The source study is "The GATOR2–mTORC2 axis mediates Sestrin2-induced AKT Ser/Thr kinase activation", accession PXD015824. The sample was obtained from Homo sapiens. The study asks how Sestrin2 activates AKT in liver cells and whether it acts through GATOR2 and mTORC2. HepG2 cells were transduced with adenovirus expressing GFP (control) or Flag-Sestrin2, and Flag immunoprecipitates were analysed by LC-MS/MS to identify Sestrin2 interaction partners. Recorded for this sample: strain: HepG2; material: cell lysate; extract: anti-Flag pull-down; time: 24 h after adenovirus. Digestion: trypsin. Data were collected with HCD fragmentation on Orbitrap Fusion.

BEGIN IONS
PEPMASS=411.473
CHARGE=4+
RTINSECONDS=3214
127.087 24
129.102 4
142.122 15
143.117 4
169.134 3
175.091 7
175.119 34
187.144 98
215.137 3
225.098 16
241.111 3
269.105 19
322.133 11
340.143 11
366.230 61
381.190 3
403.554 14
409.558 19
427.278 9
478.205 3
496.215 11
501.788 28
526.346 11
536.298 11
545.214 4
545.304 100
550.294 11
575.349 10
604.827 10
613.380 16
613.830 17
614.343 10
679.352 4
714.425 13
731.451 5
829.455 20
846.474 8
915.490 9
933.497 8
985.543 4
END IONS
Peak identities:
y1	175.119
y6	731.451
y6++	366.230
y7	846.474
y9++	501.788
y10++	545.304
y11++	613.830
y11+++	409.558
y12++	679.352
b2	215.137
y3-NH3	427.278
y4-NH3	526.346
y5-NH3	613.380
y6-NH3	714.425
y7-NH3	829.455
y9-NH3	985.543
y10-H2O++	536.298
y11-H2O++	604.827
a2	187.144
internal HS	225.098
internal MH-CO	241.111
internal MH	269.105
internal AMH	340.143
internal HSGV	381.190
Peptide candidates:
* TIAMHSGVDTSVLRR (prob. 0.99)
Modifications: none
Theoretical neutral mass: 1641.8621 Da
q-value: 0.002
Protein: Sestrin-2 (SESN2, P58004)
Position in protein: 377-391
Precursor neutral mass: 1641.863 Da
Peptide ends: one end was not made by the enzyme